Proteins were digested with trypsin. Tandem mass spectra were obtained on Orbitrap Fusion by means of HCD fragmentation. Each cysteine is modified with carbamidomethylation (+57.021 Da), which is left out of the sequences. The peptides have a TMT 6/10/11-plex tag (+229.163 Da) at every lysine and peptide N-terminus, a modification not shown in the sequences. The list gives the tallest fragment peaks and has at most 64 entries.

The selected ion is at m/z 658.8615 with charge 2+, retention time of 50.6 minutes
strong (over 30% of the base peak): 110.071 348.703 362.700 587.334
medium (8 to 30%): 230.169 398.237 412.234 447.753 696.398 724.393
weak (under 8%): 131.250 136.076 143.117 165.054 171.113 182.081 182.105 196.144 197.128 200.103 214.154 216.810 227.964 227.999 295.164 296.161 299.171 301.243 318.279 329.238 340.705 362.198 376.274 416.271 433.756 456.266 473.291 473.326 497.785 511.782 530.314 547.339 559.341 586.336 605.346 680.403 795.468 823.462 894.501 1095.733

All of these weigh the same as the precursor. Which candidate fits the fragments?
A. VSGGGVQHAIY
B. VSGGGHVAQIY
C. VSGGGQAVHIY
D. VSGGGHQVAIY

VSGGGHVAQIY, choice B. Matches (b and y ions) = 8 for A, 14 for B, 8 for C and 10 for D.

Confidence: very high, 99%
Interpreted peaks: 110.07: immonium H, 136.08: immonium Y, 143.12: VA-CO internal, 171.11: VA internal, 182.08: y1+, 200.10: AQ internal, 230.17: tag ion, 295.16: y2+, 299.17: VAQ internal, 301.24: a1+, 329.24: b1+, 362.70: b6++, 412.23: b7++, 416.27: b2+, 447.75: b8++, 473.29: b3+, 511.78: b9++, 530.31: b4+, 559.34: a5+, 587.33: b5+, 696.40: a6+, 724.39: b6+, 795.47: a7+, 823.46: b7+, 894.50: b8+